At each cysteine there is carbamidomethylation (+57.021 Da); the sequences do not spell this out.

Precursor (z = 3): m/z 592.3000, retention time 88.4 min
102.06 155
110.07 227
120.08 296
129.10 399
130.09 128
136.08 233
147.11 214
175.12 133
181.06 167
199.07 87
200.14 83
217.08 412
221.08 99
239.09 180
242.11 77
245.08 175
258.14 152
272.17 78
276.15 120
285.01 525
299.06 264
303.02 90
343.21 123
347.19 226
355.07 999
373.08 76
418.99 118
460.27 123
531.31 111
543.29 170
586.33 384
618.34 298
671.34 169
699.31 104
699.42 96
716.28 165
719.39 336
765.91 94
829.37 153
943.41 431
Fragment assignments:
m/z 147.11: y1 +K
m/z 276.15: y2 +E
m/z 347.19: y3 +A
m/z 460.27: y4 +L
m/z 531.31: y5 +A
m/z 618.34: y6 +S
m/z 719.39: y7 +T
m/z 765.91: y14^2
m/z 245.08: b2 +DE
m/z 716.28: b6
m/z 829.37: b7 +I
m/z 943.41: b8 +N
m/z 129.10: y1-H2O
m/z 130.09: y1-NH3
m/z 258.14: y2-H2O
m/z 217.08: a2
m/z 102.06: immonium E
Putative IDs:
1) DEGEREINITSALAEK: 99%
Bond coverage: 11 of 15
Organism: Homo sapiens
Neutral mass: 1773.878 Da
Order taken from the database: D1-E2, G3-E6

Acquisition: In terms of species, the sample is from Homo sapiens. Conditions of this sample: material: peripheral blood mononuclear cells; treatment: inflammatory stimulation plus dexamethasone; extract: nuclear proteins; method: Q Exactive LC-MS/MS. Dissociation method: HCD.